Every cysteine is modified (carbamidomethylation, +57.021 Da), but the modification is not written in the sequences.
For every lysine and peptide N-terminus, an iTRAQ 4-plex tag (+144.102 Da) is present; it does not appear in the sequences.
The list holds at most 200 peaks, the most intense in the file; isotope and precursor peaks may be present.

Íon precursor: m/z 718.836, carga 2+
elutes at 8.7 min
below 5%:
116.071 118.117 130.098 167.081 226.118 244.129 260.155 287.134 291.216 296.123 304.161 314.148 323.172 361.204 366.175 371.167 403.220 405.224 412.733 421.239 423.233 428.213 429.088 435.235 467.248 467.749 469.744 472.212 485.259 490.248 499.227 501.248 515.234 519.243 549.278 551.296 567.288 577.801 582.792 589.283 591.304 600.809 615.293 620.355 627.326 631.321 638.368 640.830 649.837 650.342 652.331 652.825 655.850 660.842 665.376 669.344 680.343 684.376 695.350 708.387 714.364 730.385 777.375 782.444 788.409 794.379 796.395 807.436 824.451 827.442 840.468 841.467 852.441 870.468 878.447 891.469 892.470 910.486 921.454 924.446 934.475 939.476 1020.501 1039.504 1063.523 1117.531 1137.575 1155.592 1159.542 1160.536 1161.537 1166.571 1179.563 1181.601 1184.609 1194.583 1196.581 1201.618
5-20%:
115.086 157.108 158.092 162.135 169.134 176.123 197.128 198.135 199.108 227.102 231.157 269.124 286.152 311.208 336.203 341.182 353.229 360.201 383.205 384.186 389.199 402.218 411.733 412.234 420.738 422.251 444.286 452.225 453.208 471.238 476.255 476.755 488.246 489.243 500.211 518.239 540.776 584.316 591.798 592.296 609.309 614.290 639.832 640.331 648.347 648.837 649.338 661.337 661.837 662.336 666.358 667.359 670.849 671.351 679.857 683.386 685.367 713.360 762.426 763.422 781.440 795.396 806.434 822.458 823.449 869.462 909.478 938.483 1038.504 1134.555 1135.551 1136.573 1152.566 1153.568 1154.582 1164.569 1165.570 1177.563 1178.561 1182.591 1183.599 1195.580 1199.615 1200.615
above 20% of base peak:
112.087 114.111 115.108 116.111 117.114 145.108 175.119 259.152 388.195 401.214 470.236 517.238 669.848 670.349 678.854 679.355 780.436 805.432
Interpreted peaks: 112.087 is imm R-NH3; 114.111 is reporter ion; 115.108 is reporter ion; 116.111 is reporter ion; 117.114 is reporter ion; 118.117 is reporter ion 13C; 145.108 is whole tag; 157.108 is y1-H2O; 158.092 is y1-NH3; 169.134 is internal PV-CO; 175.119 is y1; 176.123 is y1 13C; 197.128 is internal PV; 199.108 is internal EP-CO; 227.102 is internal EP; 231.157 is a1; 259.152 is b1; 260.155 is b1 13C; 286.152 is y2-H2O; 287.134 is y2-NH3; 304.161 is y2; 353.229 is internal PVR; 360.201 is a2; 361.204 is a2 13C; 371.167 is b2-NH3; 383.205 is y3-H2O; 384.186 is y3-NH3; 388.195 is b2; 389.199 is b2 13C; 401.214 is y3; 402.218 is y3 13C; 403.220 is y3 13C2; 411.733 is y7-H3PO4(2+); 412.234 is y7-H3PO4(2+) 13C; 412.733 is y7-H3PO4(2+) 13C2; 435.235 is b6(2+); 469.744 is b7-H3PO4(2+); 470.236 is y4-H3PO4; 471.238 is y4-H3PO4 13C; 476.255 is y8-H3PO4(2+); 476.755 is y8-H3PO4(2+) 13C; 489.243 is a3; 490.248 is a3 13C; 499.227 is b3-H2O; 500.211 is b3-NH3; 517.238 is b3; 518.239 is b3 13C; 519.243 is b3 13C2; 540.776 is y9-H3PO4(2+); 582.792 is b9-H3PO4(2+); 614.290 is b4; 615.293 is b4 13C; 669.848 is precursor-H3PO4(2+); 670.349 is precursor-H3PO4(2+) 13C; 670.849 is precursor-H3PO4(2+) 13C2; 671.351 is precursor-H3PO4(2+) 13C3; 685.367 is a5; 695.350 is b5-H2O; 713.360 is b5; 714.364 is b5 13C; 822.458 is y7-H3PO4; 841.467 is a6; 852.441 is b6-NH3; 869.462 is b6; 870.468 is b6 13C; 938.483 is b7-H3PO4; 1164.569 is b9-H3PO4; 1165.570 is b9-H3PO4 13C; 1166.571 is b9-H3PO4 13C2
Proposed sequence: NEEPVRS(+79.97)PER 0.99
Chemical formula: C53[13C]3H94N18[15N]O23P
Monoisotopic mass: 1435.6579 Da
Explained intensity: 59%
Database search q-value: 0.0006
Species: Homo sapiens

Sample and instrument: Organism: Homo sapiens. Sample conditions: strain: HCT116; material: cells; extract: IMAC phosphopeptide enrichment; itraq mix: metastatic clone (116, 117) and non-metastatic parent clone (114, 115). The peptides result from digestion with trypsin. Measurements were performed with LTQ Orbitrap Velos as the instrument.